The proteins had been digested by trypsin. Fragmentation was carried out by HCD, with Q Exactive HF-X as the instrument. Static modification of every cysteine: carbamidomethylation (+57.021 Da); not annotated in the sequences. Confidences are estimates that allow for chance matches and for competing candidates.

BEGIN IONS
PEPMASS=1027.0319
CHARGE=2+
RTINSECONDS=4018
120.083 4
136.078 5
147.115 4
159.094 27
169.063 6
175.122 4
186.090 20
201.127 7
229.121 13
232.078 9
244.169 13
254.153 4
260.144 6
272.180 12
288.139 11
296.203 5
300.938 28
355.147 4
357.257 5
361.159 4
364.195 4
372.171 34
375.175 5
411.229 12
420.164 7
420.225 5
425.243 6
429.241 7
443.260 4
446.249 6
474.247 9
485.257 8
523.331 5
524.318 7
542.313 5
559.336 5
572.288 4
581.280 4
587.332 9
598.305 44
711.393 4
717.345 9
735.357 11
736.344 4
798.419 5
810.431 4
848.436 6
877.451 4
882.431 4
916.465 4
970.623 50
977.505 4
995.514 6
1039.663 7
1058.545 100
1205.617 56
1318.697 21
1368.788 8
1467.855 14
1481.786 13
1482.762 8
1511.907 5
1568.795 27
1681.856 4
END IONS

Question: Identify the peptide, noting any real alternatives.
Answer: GQWISYLFPYSIPYYR
Match confidence: near certain

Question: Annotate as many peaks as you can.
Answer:
- 120.083: imm F
- 136.078: imm Y
- 159.094: imm W
- 169.063: b2-17
- 175.122: y1
- 186.090: b2
- 201.127: IS internal
- 355.147: b3-17
- 372.171: b3
- 485.257: b4
- 572.288: b5
- 581.280: y4-17
- 598.305: y4
- 711.393: y5
- 717.345: b6-18
- 735.357: b6
- 798.419: y6
- 848.436: b7
- 977.505: b8-18
- 995.514: b8
- 1058.545: y8
- 1205.617: y9
- 1318.697: y10
- 1481.786: y11
- 1568.795: y12
Probable second peptide in the scan: VGGM(ox)LIVDDVLQGGTILLPK, charge 2, m/z 1027.60; its peaks: y1 147.115, y2 244.169, y3 357.257, b4 361.159, b5 474.247, b6 587.332, y10 1039.663, y13 1368.788, y14 1467.855